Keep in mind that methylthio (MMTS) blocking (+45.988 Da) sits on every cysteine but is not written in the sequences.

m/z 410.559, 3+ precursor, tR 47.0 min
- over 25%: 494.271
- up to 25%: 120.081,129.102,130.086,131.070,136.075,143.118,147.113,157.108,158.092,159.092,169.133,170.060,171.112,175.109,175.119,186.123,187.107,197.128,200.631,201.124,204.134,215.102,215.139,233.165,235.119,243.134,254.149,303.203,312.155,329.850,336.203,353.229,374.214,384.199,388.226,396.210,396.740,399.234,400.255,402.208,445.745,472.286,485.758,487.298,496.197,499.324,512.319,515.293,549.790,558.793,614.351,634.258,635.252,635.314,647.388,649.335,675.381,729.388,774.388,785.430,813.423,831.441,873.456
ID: IEPVRPSFER (secure)
Formula: C55H88N16O16
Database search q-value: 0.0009
Fragment ions: 175.119 [y1], 635.314 [y5], 396.210 [y6++], 445.745 [y7++], 494.271 [y8++], 329.850 [y8+++], 558.793 [y9++], 243.134 [b2], 157.108 [y1-H2O], 158.092 [y1-NH3], 774.388 [y6-NH3], 873.456 [y7-NH3], 485.758 [y8-NH3++], 549.790 [y9-H2O++], 675.381 [b6-NH3], 215.139 [a2], 169.133 [int PV-CO], 197.128 [int PV], 353.229 [int PVR], 120.081 [imm F]

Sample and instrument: The sample was prepared from Marchantia polymorpha. Digested with trypsin. Spectra were acquired by HCD fragmentation; the instrument was Orbitrap Exploris 480.